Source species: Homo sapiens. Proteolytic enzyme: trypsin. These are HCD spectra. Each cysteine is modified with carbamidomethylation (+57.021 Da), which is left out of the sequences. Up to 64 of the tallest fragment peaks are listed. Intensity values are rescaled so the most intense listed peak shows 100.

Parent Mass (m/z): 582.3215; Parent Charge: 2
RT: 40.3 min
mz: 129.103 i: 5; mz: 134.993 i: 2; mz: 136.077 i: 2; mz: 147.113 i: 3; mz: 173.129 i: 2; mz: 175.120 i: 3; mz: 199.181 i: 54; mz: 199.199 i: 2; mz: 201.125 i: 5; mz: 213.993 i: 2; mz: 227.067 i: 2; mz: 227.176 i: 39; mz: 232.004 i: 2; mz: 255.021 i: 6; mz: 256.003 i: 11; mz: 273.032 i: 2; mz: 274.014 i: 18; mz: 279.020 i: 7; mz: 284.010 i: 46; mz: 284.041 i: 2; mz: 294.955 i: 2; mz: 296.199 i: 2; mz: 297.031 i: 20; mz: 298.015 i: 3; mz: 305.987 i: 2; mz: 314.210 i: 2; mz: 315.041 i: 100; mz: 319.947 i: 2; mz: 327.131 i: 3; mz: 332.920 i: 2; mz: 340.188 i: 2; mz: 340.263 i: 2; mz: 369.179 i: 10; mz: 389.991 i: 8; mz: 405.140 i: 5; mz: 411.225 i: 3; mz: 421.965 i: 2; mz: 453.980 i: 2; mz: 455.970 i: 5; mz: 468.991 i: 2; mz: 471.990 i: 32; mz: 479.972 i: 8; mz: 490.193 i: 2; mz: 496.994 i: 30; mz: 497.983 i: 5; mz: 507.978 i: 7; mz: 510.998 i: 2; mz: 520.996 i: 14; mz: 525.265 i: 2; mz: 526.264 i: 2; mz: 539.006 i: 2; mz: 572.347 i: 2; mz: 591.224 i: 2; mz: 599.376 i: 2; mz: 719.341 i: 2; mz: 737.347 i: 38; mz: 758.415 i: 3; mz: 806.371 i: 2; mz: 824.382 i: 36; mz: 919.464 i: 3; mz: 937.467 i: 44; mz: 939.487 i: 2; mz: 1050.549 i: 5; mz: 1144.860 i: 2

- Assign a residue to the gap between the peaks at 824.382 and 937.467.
  The observed gap, 113.085, agrees with the residue mass of leucine or isoleucine (L/I), 113.084.

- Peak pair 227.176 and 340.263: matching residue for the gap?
  Subtraction gives 113.087, which matches the residue mass of leucine or isoleucine (L/I) (113.084).

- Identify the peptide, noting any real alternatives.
  LLLSPN[+0.9840]NYTK (90%); LLLSPNN[+0.9840]YTK (5%)

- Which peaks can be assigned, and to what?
  199.181  a2
937.467  y8
227.176  b2
737.347  y6
824.382  y7
369.179  y6^2+
129.103  y1-H2O
1050.549  y9
919.464  y8-H2O
147.113  y1
327.131  internal-PN[+0.9840]N
411.225  y3
490.193  internal-PN[+0.9840]NY
314.210  internal-LLS
525.265  y4
719.341  y6-H2O
340.263  b3
806.371  y7-H2O
136.077  Y immonium
296.199  internal-LLS-H2O

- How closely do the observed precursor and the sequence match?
  Expected m/z 582.3190; deviation +4.3 ppm.

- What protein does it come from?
  Mitogen-activated protein kinase 4 (MAPK4, P31152), residues 199 to 208; the same sequence is also encoded elsewhere (other genes: 1).

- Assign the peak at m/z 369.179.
  m/z 369.179, ion y6^2+, the last 6 residues (PNNYTK), charge 2+.

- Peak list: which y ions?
  y1, y3, y4, y6, y7, y8 and y9.